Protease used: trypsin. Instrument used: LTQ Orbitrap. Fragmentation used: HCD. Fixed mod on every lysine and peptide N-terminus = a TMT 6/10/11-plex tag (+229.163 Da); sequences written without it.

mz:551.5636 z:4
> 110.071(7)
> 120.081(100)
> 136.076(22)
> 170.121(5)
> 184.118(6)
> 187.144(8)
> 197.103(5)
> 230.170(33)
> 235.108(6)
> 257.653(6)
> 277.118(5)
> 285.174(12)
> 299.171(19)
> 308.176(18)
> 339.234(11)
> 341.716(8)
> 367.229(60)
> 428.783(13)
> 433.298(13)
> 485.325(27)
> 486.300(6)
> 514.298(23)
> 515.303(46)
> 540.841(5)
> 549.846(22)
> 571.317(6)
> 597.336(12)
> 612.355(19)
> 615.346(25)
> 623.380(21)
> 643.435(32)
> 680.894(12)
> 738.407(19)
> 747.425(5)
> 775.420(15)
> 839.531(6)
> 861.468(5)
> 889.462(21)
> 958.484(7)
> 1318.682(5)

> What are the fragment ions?
433.298	y2
643.435	y4
428.783	y6 2+
485.325	y7 2+
549.846	y8 2+
623.380	y9 2+
680.894	y10 2+
738.407	y11 2+
367.229	b1
184.118	b1 2+
514.298	b2
257.653	b2 2+
615.346	b3
308.176	b3 2+
958.484	b6
839.531	y6-NH3
540.841	y8-H2O 2+
597.336	b3-H2O
299.171	b3-H2O 2+
339.234	a1
486.300	a2
277.118	internal FE
110.071	Imm-H
120.081	Imm-F
230.170	cleaved tag

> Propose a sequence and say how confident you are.
#1 HFTIDDFEIGRPLGK (99%)